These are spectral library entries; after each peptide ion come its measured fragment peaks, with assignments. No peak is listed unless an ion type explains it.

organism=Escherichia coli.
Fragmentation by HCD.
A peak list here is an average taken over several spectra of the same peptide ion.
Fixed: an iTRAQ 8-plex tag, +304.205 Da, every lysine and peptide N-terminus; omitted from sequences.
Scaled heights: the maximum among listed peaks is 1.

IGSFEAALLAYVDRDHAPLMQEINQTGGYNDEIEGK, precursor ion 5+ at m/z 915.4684
101.072|0.138 Q immonium
102.056|0.220 E immonium
110.072|0.149 H immonium
136.077|0.805 Y immonium
211.145|0.074 internal PL
215.141|0.099 internal EI-CO
230.079|0.124 internal ND
243.111|0.079 internal NQ
243.135|0.086 internal EI
245.078|0.108 internal DE
305.212|0.263 whole tag
359.122|0.104 internal NDE
418.297|0.329 b1
451.319|0.438 y1
508.341|0.966 y2
562.353|0.096 b3
599.291|0.071 internal PLMQE
619.372|0.219 y3-H2O
637.384|1.000 y3
712.382|0.090 internal PLMQEI
750.471|0.373 y4
782.101|0.079 b19^3
868.468|0.086 b21^3
879.512|0.097 y5
909.500|0.139 b6
911.482|0.177 b22^3
911.813|0.335 b22^3+i
949.182|0.095 b23^3
963.524|0.120 b15^2
980.540|0.221 b7
987.189|0.102 b24^3
994.542|0.102 y6
1029.873|0.075 b25^3
1032.049|0.170 b16^2
1067.572|0.366 b17^2
1093.634|0.126 b8
Probability: 99%

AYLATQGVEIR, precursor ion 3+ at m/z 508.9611
101.072|0.959 Q immonium
102.056|0.297 E immonium
136.076|0.630 Y immonium
158.093|0.236 y1-NH3
175.120|0.943 y1
288.204|0.444 y2
305.211|0.347 whole tag
376.248|1.000 b1
511.319|0.211 a2
539.313|0.892 b2
573.339|0.462 y5
652.396|0.329 b3
802.446|0.214 y7
Probability: 99%